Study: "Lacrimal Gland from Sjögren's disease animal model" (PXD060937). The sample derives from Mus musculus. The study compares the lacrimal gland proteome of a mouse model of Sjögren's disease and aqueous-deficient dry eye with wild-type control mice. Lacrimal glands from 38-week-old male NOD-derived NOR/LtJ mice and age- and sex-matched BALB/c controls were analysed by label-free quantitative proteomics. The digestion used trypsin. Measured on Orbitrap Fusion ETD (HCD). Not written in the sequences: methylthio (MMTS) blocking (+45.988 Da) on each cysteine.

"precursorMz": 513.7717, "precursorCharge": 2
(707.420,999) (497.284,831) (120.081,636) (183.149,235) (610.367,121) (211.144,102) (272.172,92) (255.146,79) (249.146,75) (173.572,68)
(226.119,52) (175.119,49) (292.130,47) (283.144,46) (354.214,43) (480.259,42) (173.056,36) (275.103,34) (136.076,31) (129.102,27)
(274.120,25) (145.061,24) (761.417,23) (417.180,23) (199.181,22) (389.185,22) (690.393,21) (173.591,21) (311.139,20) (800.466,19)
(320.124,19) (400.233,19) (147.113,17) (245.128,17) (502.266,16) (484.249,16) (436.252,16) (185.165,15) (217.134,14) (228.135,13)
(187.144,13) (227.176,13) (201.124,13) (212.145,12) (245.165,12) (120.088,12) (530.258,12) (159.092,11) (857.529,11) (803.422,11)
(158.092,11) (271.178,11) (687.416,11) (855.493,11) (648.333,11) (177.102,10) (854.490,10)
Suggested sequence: N(deam)GFPLPQPR
Confidence: confident, 98%
Modifications: deamidation on N1
Molecular formula: C47H71N13O13
Theoretical neutral mass: 1025.5294 Da
Intensity explained: 87%
Bond coverage: 7 of 8
Peak identities:
(707.420,999)(y6) (497.284,831)(y4) (120.081,636)(F immonium) (183.149,235)(internal PL-CO) (610.367,121)(y5) (211.144,102)(internal PL) (272.172,92)(y2) (255.146,79)(y2-NH3) (249.146,75)(y4²⁺) (173.572,68)(unknown)
(226.119,52)(internal PQ) (175.119,49)(y1) (292.130,47)(a3) (283.144,46)(unknown) (354.214,43)(y6²⁺) (480.259,42)(y4-NH3) (173.056,36)(b2) (275.103,34)(unknown) (136.076,31)(unknown) (129.102,27)(unknown)
(274.120,25)(unknown) (145.061,24)(a2) (761.417,23)(unknown) (417.180,23)(b4) (199.181,22)(unknown) (389.185,22)(a4) (690.393,21)(y6-NH3) (173.591,21)(unknown) (311.139,20)(unknown) (800.466,19)(unknown)
(320.124,19)(b3) (400.233,19)(y3) (147.113,17)(unknown) (245.128,17)(internal FP) (502.266,16)(a5) (484.249,16)(unknown) (436.252,16)(unknown) (185.165,15)(unknown) (217.134,14)(internal FP-CO) (228.135,13)(unknown)
(187.144,13)(unknown) (227.176,13)(unknown) (201.124,13)(unknown) (212.145,12)(unknown) (245.165,12)(unknown) (120.088,12)(unknown) (530.258,12)(b5) (159.092,11)(unknown) (857.529,11)(unknown) (803.422,11)(unknown)
(158.092,11)(y1-NH3) (271.178,11)(unknown) (687.416,11)(unknown) (855.493,11)(y7+i) (648.333,11)(unknown) (177.102,10)(unknown) (854.490,10)(y7)